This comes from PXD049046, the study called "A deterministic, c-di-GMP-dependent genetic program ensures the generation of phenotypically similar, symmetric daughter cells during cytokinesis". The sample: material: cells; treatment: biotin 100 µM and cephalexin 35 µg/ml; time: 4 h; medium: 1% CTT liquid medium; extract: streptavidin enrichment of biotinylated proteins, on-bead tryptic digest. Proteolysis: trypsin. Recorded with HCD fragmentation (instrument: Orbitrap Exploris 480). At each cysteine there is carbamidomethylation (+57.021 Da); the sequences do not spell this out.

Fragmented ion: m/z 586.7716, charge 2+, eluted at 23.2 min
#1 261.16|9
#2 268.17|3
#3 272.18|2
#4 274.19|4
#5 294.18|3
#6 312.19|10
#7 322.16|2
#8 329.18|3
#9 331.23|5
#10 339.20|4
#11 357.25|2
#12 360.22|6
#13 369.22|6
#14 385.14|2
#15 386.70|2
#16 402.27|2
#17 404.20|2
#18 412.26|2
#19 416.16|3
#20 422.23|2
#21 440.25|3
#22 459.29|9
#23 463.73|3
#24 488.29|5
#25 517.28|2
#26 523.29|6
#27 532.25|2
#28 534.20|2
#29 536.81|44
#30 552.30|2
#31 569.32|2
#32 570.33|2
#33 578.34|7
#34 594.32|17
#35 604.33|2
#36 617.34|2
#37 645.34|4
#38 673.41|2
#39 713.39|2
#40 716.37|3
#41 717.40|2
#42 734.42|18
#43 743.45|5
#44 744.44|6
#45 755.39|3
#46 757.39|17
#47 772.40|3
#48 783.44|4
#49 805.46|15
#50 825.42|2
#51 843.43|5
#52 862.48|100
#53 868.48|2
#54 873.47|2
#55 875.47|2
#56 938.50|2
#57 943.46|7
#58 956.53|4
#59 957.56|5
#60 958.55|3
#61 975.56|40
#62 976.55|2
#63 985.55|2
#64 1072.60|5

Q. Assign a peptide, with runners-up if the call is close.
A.
1. DNWYAYVGGK | 0.99

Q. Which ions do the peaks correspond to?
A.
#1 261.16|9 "y3"
#2 268.17|3 "n/a"
#3 272.18|2 "n/a"
#4 274.19|4 "n/a"
#5 294.18|3 "n/a"
#6 312.19|10 "n/a"
#7 322.16|2 "n/a"
#8 329.18|3 "n/a"
#9 331.23|5 "n/a"
#10 339.20|4 "n/a"
#11 357.25|2 "n/a"
#12 360.22|6 "y4"
#13 369.22|6 "n/a"
#14 385.14|2 "n/a"
#15 386.70|2 "n/a"
#16 402.27|2 "n/a"
#17 404.20|2 "n/a"
#18 412.26|2 "n/a"
#19 416.16|3 "b3"
#20 422.23|2 "n/a"
#21 440.25|3 "n/a"
#22 459.29|9 "n/a"
#23 463.73|3 "y8-NH3++"
#24 488.29|5 "n/a"
#25 517.28|2 "n/a"
#26 523.29|6 "y5"
#27 532.25|2 "n/a"
#28 534.20|2 "n/a"
#29 536.81|44 "n/a"
#30 552.30|2 "n/a"
#31 569.32|2 "n/a"
#32 570.33|2 "n/a"
#33 578.34|7 "n/a"
#34 594.32|17 "y6"
#35 604.33|2 "n/a"
#36 617.34|2 "n/a"
#37 645.34|4 "n/a"
#38 673.41|2 "n/a"
#39 713.39|2 "n/a"
#40 716.37|3 "n/a"
#41 717.40|2 "n/a"
#42 734.42|18 "n/a"
#43 743.45|5 "n/a"
#44 744.44|6 "n/a"
#45 755.39|3 "n/a"
#46 757.39|17 "y7"
#47 772.40|3 "n/a"
#48 783.44|4 "n/a"
#49 805.46|15 "n/a"
#50 825.42|2 "n/a"
#51 843.43|5 "n/a"
#52 862.48|100 "n/a"
#53 868.48|2 "n/a"
#54 873.47|2 "n/a"
#55 875.47|2 "n/a"
#56 938.50|2 "n/a"
#57 943.46|7 "y8"
#58 956.53|4 "n/a"
#59 957.56|5 "n/a"
#60 958.55|3 "n/a"
#61 975.56|40 "n/a"
#62 976.55|2 "n/a"
#63 985.55|2 "n/a"
#64 1072.60|5 "n/a"
Likely also present: TPIGAFQGALAK/2 at m/z 587.33, with 312.19 is b3, 331.23 is y3, 369.22 is b4, 402.27 is y4, 440.25 is b5, 459.29 is y5, 734.42 is y7, 772.40 is b8, 805.46 is y8, 843.43 is b9, 862.48 is y9, 975.56 is y10